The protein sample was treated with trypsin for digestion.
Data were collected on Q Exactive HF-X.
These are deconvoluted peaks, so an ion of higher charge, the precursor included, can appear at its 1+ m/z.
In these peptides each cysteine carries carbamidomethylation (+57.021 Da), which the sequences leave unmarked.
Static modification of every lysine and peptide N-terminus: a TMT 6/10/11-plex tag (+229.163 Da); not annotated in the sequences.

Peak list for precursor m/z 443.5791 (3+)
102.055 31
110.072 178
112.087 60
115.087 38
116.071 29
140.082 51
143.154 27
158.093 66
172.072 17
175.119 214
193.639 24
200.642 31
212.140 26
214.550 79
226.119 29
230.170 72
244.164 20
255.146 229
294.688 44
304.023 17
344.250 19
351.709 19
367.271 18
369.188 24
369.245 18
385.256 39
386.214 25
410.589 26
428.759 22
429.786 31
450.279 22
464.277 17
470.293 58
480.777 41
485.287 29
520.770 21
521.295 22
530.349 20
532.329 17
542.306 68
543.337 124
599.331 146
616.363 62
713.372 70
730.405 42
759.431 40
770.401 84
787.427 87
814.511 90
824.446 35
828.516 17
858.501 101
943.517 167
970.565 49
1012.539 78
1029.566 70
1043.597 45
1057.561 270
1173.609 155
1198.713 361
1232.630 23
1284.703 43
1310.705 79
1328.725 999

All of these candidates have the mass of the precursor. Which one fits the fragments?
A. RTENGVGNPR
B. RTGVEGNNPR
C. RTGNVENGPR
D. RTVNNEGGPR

(A)
Matched b and y ion counts: 12 for A, 6 for B, 4 for C and 6 for D.

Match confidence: 98%
Ions assigned:
precursor	1328.725
b8	1057.561
y2-NH3	255.146
y1	175.119
b7	943.517
y6	599.331
b5	787.427
b5-NH3	770.401
tag ion	230.170
a8	1029.566
y7	713.372
y5	542.306
y1-NH3	158.093
b3	616.363
R-NH3 immonium	112.087
b2-NH3	470.293
b4	730.405
a5	759.431
E immonium	102.055
y3	386.214
b1(2+)	193.639
y3-NH3	369.188
b8-NH3(2+)	520.770
b2(2+)	244.164